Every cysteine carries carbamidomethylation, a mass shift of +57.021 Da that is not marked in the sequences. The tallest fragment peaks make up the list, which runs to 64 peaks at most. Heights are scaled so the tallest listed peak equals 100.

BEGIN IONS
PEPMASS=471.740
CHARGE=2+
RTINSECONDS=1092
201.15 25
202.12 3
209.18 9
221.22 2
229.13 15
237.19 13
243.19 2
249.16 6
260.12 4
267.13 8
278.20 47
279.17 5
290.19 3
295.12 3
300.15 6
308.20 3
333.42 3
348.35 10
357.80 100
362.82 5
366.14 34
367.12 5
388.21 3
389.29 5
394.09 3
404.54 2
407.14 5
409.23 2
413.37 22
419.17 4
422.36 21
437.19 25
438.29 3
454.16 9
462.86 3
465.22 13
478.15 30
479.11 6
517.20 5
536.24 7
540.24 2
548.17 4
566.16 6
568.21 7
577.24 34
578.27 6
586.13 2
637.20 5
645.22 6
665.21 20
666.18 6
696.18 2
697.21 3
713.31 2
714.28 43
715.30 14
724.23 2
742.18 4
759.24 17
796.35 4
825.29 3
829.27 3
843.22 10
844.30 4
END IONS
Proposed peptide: VEHVAEMK 0.99
Modified residues: none; Formula: C40H67N11O13S; Calculated monoisotopic mass: 941.4641 Da; Protein: Homoserine kinase (thrB, P04948); Protein positions: 240-247; Protein's organism: Bacillus subtilis
Identified fragments: 201.15 [a2], 229.13 [b2], 260.12 [y2-18], 278.20 [y2], 357.80 [y6(2+)], 366.14 [b3], 367.12 [b3 M+1], 407.14 [y3], 413.37 [y7-18(2+)], 422.36 [y7(2+)], 437.19 [a4], 465.22 [b4], 478.15 [y4], 479.11 [y4 M+1], 536.24 [b5], 577.24 [y5], 578.27 [y5 M+1], 665.21 [b6], 666.18 [b6 M+1], 714.28 [y6], 715.30 [y6 M+1], 796.35 [b7], 825.29 [y7-18], 843.22 [y7], 844.30 [y7 M+1]

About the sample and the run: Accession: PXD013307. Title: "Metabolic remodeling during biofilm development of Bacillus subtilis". In terms of species, the sample is from Bacillus subtilis subsp. subtilis NCIB 3610 = ATCC 6051 = DSM 10. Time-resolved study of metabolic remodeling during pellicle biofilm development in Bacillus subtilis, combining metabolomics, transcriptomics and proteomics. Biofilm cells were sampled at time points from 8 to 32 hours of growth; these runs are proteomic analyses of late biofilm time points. Experimental condition: strain: NCIB 3610; material: pellicle biofilm cells; time: 28 h. For digestion, trypsin was used. Precursors were fragmented using HCD. MS2 resolution: low (0.5 m/z tolerance).